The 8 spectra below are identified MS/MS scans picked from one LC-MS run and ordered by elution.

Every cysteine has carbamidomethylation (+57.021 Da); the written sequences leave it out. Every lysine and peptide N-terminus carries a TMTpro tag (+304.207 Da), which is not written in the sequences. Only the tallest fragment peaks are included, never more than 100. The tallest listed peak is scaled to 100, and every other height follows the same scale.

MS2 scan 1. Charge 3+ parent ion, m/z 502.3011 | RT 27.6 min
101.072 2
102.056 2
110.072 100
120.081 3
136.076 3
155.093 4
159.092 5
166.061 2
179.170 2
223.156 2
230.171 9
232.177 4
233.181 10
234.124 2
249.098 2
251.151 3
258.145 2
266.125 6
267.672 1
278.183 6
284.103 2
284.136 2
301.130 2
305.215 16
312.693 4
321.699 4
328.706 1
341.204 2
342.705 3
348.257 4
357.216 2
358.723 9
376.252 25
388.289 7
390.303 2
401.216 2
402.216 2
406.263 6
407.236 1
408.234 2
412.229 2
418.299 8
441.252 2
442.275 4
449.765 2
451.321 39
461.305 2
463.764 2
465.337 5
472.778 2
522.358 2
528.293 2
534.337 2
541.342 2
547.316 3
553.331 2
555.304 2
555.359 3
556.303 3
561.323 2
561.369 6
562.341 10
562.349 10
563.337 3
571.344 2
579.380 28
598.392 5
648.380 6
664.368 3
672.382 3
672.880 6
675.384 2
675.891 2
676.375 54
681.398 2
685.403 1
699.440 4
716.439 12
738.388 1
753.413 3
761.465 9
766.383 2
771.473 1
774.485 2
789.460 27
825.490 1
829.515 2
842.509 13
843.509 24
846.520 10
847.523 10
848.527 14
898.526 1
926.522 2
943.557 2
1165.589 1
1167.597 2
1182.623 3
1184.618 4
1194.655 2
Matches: {"AWNLHQK": 0.99}
Ion assignments:
m/z 101.07: imm(Q)
m/z 110.07: imm(H)
m/z 159.09: imm(W)
m/z 223.16: internal-LH-CO
m/z 251.15: internal-LH
m/z 266.13: internal-HQ
m/z 301.13: internal-WN
m/z 305.22: cleaved tag
m/z 348.26: a1
m/z 358.72: y3 2+
m/z 376.25: b1
m/z 451.32: y1
m/z 463.76: b5 2+
m/z 534.34: a2
m/z 561.37: y2-H2O
m/z 562.35: y2-NH3
m/z 579.38: y2
m/z 648.38: a3
m/z 676.38: b3
m/z 716.44: y3
m/z 761.47: a4
m/z 789.46: b4
m/z 829.52: y4
m/z 898.53: a5
m/z 926.52: b5
m/z 943.56: y5

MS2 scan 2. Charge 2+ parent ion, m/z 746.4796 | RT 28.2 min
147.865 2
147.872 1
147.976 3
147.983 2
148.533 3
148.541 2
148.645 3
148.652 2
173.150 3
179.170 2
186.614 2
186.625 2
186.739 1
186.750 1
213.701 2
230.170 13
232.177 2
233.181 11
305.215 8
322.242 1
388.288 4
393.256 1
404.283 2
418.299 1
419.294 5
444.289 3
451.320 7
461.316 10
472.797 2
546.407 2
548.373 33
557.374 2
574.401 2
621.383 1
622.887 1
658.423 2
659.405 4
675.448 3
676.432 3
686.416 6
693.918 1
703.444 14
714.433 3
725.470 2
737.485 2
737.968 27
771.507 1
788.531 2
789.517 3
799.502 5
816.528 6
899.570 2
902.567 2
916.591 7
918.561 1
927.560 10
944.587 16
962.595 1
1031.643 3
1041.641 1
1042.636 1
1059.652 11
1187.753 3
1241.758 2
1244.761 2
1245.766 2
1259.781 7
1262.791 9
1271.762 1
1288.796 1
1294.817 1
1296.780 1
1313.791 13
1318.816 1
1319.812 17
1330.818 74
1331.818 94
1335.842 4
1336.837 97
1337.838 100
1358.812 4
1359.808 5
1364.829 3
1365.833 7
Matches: {"RIEIQPK": 0.99}
Ion assignments:
m/z 305.22: cleaved tag
m/z 451.32: y1
m/z 461.32: b1
m/z 472.80: b5 2+
m/z 546.41: a2
m/z 548.37: y2
m/z 557.37: b2-NH3
m/z 574.40: b2
m/z 658.42: y3-H2O
m/z 659.41: y3-NH3
m/z 675.45: a3
m/z 676.43: y3
m/z 686.42: b3-NH3
m/z 703.44: b3
m/z 737.97: parent-NH3 2+
m/z 771.51: y4-H2O
m/z 788.53: a4
m/z 789.52: y4
m/z 799.50: b4-NH3
m/z 816.53: b4
m/z 916.59: a5
m/z 918.56: y5
m/z 927.56: b5-NH3
m/z 944.59: b5
m/z 1031.64: y6
m/z 1041.64: b6
m/z 1042.64: b6 13C

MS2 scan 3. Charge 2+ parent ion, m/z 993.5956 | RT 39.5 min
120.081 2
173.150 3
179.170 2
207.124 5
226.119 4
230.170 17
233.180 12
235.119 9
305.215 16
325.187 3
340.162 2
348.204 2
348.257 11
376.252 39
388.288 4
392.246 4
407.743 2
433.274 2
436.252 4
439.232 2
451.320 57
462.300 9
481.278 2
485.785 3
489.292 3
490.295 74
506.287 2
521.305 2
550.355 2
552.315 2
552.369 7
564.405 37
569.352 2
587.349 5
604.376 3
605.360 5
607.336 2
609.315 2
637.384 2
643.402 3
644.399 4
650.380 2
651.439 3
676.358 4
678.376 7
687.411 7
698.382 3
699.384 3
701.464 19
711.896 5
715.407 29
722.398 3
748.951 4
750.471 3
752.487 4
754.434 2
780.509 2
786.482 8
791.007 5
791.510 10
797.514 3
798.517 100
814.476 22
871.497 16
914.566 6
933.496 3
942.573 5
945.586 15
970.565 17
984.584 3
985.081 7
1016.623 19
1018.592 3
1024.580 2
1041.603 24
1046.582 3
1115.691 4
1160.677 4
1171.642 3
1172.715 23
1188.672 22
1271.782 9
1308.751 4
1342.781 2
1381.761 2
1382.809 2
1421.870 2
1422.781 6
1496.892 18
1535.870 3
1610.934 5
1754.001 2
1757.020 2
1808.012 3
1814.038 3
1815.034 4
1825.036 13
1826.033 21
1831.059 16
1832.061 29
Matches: {"ANPQVGVAFPHIK": 0.99}
Ion assignments:
m/z 120.08: imm(F)
m/z 207.12: internal-PH-CO
m/z 226.12: internal-PQ
m/z 235.12: internal-PH
m/z 305.22: cleaved tag
m/z 325.19: internal-PQV
m/z 340.16: internal-NPQ
m/z 348.20: internal-PHI
m/z 348.26: a1
m/z 376.25: b1
m/z 439.23: internal-NPQV
m/z 451.32: y1
m/z 462.30: a2
m/z 481.28: internal-PQVGV
m/z 490.30: b2
m/z 552.32: internal-PQVGVA
m/z 564.41: y2
m/z 587.35: b3
m/z 687.41: a4
m/z 698.38: b4-NH3
m/z 701.46: y3
m/z 711.90: b11 2+
m/z 715.41: b4
m/z 748.95: y11 2+
m/z 780.51: y4-H2O
m/z 786.48: a5
m/z 798.52: y4
m/z 814.48: b5
m/z 871.50: b6
m/z 942.57: a7
m/z 945.59: y5
m/z 970.57: b7
m/z 984.58: parent-H2O 2+
m/z 985.08: parent-NH3 2+
m/z 1016.62: y6
m/z 1024.58: b8-NH3
m/z 1041.60: b8
m/z 1115.69: y7
m/z 1160.68: a9
m/z 1171.64: b9-NH3
m/z 1172.72: y8
m/z 1188.67: b9
m/z 1271.78: y9
m/z 1382.81: y10-NH3
m/z 1422.78: b11
m/z 1496.89: y11
m/z 1535.87: b12
m/z 1610.93: y12

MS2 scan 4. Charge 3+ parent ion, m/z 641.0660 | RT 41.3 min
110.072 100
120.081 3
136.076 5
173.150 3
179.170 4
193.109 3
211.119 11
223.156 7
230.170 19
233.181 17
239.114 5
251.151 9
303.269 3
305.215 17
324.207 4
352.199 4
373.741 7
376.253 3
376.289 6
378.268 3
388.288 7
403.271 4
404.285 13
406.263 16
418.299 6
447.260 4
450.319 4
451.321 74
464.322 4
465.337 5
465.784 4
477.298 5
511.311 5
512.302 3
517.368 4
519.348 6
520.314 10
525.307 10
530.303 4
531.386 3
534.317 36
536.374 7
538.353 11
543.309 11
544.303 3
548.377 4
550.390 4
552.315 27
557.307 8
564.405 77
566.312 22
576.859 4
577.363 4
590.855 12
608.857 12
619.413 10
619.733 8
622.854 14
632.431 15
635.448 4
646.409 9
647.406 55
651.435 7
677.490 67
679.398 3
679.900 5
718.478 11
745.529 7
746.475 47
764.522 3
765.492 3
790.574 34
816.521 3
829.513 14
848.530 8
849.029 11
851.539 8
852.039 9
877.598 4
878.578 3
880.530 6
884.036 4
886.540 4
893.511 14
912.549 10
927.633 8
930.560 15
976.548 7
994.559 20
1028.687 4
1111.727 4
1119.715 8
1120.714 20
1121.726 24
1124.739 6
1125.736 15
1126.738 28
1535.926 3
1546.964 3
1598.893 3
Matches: {"TAGLVM[Oxidation]THLILK": 0.99}
Ion assignments:
m/z 110.07: imm(H)
m/z 211.12: internal-TH-CO
m/z 223.16: internal-HL-CO
m/z 239.11: internal-TH
m/z 251.15: internal-HL
m/z 305.22: cleaved tag
m/z 352.20: internal-THL
m/z 378.27: a1
m/z 406.26: b1
m/z 451.32: y1
m/z 464.32: y5 2+
m/z 477.30: b2
m/z 534.32: b3
m/z 557.31: b8-H2O 2+
m/z 564.41: y2
m/z 566.31: b8 2+
m/z 619.41: a4
m/z 619.73: parent-CH4SO 3+
m/z 622.85: b9 2+
m/z 647.41: b4
m/z 677.49: y3
m/z 679.40: b10 2+
m/z 679.90: b10 2+ 13C
m/z 718.48: a5
m/z 746.48: b5
m/z 790.57: y4
m/z 829.51: b6-CH4SO
m/z 893.51: b6
m/z 927.63: y5
m/z 930.56: b7-CH4SO
m/z 976.55: b7-H2O
m/z 994.56: b7
m/z 1028.69: y6

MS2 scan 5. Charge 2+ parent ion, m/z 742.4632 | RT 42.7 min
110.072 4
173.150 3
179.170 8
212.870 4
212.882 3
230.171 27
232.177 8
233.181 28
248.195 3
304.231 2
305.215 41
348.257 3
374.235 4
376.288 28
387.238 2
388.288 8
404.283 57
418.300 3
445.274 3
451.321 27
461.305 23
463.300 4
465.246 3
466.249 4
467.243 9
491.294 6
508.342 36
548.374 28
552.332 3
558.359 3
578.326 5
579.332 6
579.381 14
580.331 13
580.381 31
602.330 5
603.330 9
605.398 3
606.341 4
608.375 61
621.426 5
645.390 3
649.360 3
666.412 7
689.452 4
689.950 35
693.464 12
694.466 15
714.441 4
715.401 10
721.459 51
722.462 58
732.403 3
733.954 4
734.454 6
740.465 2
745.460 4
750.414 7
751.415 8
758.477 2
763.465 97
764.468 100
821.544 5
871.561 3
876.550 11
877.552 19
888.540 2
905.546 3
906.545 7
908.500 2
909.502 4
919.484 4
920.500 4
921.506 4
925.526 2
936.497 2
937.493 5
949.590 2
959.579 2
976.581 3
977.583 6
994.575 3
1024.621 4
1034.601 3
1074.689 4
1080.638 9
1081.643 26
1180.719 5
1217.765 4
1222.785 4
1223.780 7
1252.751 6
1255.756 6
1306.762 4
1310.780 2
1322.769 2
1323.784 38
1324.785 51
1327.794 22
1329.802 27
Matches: {"VGFLPSAGK": 0.99}
Ion assignments:
m/z 305.22: cleaved tag
m/z 376.29: a1
m/z 404.28: b1
m/z 451.32: y1
m/z 461.31: b2
m/z 508.34: y2
m/z 579.38: y3
m/z 580.38: a3
m/z 608.38: b3
m/z 666.41: y4
m/z 693.46: a4
m/z 721.46: b4
m/z 733.95: parent-NH3 2+
m/z 734.45: parent-NH3 2+ 13C
m/z 745.46: y5-H2O
m/z 763.47: y5
m/z 876.55: y6
m/z 877.55: a6
m/z 905.55: b6
m/z 976.58: b7
m/z 1080.64: y8

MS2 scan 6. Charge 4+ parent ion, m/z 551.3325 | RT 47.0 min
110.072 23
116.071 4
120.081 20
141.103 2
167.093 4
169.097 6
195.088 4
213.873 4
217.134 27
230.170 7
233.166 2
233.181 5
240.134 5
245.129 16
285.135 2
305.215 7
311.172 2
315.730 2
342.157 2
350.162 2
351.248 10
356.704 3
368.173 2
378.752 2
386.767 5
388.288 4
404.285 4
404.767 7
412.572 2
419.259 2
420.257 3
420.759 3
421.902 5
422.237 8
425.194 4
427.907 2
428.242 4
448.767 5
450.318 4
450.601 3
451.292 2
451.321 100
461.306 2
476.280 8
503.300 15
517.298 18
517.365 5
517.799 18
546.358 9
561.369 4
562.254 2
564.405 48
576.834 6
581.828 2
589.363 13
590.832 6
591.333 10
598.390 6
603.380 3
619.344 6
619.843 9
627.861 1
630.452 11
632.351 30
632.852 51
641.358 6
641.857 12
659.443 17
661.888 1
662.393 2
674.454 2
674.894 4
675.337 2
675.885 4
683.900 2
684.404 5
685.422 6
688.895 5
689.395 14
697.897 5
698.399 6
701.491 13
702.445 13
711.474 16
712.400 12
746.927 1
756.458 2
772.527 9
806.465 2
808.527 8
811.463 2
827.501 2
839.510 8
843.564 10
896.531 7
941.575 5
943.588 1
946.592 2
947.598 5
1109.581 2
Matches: {"NGLLHGHFTLPFLK": 0.99}
Ion assignments:
m/z 110.07: imm(H)
m/z 120.08: imm(F)
m/z 167.09: internal-HG-CO
m/z 195.09: internal-HG
m/z 217.13: internal-PF-CO
m/z 245.13: internal-PF
m/z 285.14: internal-HF
m/z 305.22: cleaved tag
m/z 342.16: internal-GHF
m/z 404.77: y4 2+
m/z 419.26: b1
m/z 420.26: b5 2+
m/z 420.76: b5 2+ 13C
m/z 427.91: b9 3+
m/z 428.24: b9 3+ 13C
m/z 448.77: b6 2+
m/z 451.32: y1
m/z 461.31: y5 2+
m/z 476.28: b2
m/z 517.30: b7 2+
m/z 517.80: b7 2+ 13C
m/z 561.37: a3
m/z 564.41: y2
m/z 581.83: b8-H2O 2+
m/z 589.36: b3
m/z 590.83: b8 2+
m/z 632.35: b9-H2O 2+
m/z 641.36: b9 2+
m/z 674.45: a4
m/z 685.42: b4-NH3
m/z 688.90: b10-H2O 2+
m/z 697.90: b10 2+
m/z 698.40: b10 2+ 13C
m/z 702.45: b4
m/z 711.47: y3
m/z 808.53: y4
m/z 839.51: b5
m/z 896.53: b6

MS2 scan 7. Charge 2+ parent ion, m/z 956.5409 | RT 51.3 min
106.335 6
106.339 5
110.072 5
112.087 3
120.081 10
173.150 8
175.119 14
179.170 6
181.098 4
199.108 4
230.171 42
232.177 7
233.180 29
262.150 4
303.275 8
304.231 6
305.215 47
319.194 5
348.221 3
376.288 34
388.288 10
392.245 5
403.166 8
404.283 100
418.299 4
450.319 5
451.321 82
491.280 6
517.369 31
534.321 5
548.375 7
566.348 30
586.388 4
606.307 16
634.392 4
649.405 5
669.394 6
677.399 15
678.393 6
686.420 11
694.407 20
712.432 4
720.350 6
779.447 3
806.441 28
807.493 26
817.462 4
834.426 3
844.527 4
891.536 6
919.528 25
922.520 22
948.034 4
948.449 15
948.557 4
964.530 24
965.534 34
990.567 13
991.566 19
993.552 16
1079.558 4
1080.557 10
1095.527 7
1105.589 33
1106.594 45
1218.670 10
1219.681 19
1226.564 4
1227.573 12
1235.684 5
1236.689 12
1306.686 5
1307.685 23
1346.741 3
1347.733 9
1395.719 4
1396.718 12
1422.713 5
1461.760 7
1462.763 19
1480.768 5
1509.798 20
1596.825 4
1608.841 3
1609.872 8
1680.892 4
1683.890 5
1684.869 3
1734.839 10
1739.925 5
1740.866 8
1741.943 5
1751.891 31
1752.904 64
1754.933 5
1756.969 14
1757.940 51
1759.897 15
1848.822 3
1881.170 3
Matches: {"VLCELADLQDK": 0.99}
Ion assignments:
m/z 305.22: cleaved tag
m/z 376.29: a1
m/z 403.17: internal-LCE
m/z 404.28: b1
m/z 451.32: y1
m/z 517.37: b2
m/z 566.35: y2
m/z 649.41: a3
m/z 677.40: b3
m/z 694.41: y3
m/z 806.44: b4
m/z 807.49: y4
m/z 891.54: a5
m/z 919.53: b5
m/z 922.52: y5
m/z 948.03: parent-NH3 2+
m/z 990.57: b6
m/z 993.55: y6
m/z 1105.59: b7
m/z 1106.59: b7 13C
m/z 1218.67: b8
m/z 1235.68: y8
m/z 1346.74: b9
m/z 1395.72: y9
m/z 1461.76: b10

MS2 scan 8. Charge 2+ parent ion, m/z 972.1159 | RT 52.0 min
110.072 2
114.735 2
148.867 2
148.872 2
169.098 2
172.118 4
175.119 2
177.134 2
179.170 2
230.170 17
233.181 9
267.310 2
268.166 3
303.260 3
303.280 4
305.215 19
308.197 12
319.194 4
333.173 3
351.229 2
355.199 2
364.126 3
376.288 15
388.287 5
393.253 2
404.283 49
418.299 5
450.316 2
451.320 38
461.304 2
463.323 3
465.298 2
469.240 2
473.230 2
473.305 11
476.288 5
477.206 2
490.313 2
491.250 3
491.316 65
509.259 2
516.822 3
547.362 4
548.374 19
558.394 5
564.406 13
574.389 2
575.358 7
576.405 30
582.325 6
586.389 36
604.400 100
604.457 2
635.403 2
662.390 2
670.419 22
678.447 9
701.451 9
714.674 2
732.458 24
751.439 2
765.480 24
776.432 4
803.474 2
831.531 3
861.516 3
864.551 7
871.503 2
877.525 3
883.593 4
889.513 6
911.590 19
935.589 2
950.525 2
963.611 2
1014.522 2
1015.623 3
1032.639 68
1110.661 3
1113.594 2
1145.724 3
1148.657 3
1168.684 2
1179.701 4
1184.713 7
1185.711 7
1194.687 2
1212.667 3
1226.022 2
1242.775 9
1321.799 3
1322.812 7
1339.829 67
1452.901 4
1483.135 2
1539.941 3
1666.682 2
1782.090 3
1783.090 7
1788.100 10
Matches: {"VSLPPIPAVSNIK": 0.99}
Ion assignments:
m/z 169.10: internal-PA
m/z 268.17: internal-PAV
m/z 305.22: cleaved tag
m/z 308.20: internal-LPP
m/z 355.20: internal-PAVS
m/z 376.29: a1
m/z 404.28: b1
m/z 451.32: y1
m/z 463.32: a2
m/z 469.24: internal-PAVSN
m/z 473.31: b2-H2O
m/z 476.29: internal-PPIPA
m/z 491.32: b2
m/z 516.82: y7 2+
m/z 564.41: y2
m/z 575.36: internal-PPIPAV
m/z 576.41: a3
m/z 582.33: internal-PAVSNI
m/z 586.39: b3-H2O
m/z 604.40: b3
m/z 670.42: y10 2+
m/z 678.45: y3
m/z 701.45: b4
m/z 765.48: y4
m/z 864.55: y5
m/z 883.59: a6
m/z 911.59: b6
m/z 935.59: y6
m/z 1032.64: y7
m/z 1145.72: y8
m/z 1242.78: y9
m/z 1322.81: y10-NH3
m/z 1339.83: y10
m/z 1452.90: y11
m/z 1539.94: y12

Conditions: Origin (species): Homo sapiens. Thermal proteome profiling of 20 childhood B cell precursor acute lymphoblastic leukemia cell lines was used to detect functional proteoform groups from peptide melting curves and to link proteoform thermal stability to drug sensitivity. Each TMTpro 16-plex set combines eight heating temperatures (41–63 °C) of two cell lines and was deeply fractionated by HiRIEF before LC-MS/MS. Sample details: material: cells; health: childhood B cell precursor acute lymphoblastic leukemia; extract: soluble protein after heat treatment; fraction: 57. The proteins underwent trypsin digestion. Acquisition: HCD on Q Exactive HF.